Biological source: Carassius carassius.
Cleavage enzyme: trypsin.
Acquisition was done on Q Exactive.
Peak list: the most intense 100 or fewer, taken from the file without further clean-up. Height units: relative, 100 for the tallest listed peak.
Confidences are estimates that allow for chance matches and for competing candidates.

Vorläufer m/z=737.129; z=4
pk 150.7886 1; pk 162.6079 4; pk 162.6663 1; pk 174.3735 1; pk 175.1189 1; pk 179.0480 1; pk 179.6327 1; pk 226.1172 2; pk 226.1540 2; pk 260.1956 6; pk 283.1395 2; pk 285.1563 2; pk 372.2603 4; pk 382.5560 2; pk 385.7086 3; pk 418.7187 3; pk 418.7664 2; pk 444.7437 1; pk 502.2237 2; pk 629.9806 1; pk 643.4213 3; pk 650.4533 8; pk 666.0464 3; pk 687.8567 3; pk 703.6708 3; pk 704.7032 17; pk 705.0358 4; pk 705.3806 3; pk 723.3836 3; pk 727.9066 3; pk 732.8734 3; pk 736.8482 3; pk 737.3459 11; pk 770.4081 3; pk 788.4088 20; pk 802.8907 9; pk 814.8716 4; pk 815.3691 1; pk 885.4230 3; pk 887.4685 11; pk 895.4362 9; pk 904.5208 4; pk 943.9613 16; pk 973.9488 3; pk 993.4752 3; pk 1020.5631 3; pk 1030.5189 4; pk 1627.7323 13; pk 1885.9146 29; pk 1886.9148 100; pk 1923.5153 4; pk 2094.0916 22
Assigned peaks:
  260.1956 y2
  802.8907 y14²⁺
  895.4362 y16²⁺
  1886.9148 y17
  943.9613 y17²⁺
  788.4088 b8
  770.4081 b8-H2O
  732.8734 p-NH3⁴⁺
  226.1172 int PQ
  283.1395 int PGQ
Top hit: DSGKVTTVVATPGQGPDRPQEVSYTDIK, probability 60%
Neutral mass: 2944.487 Da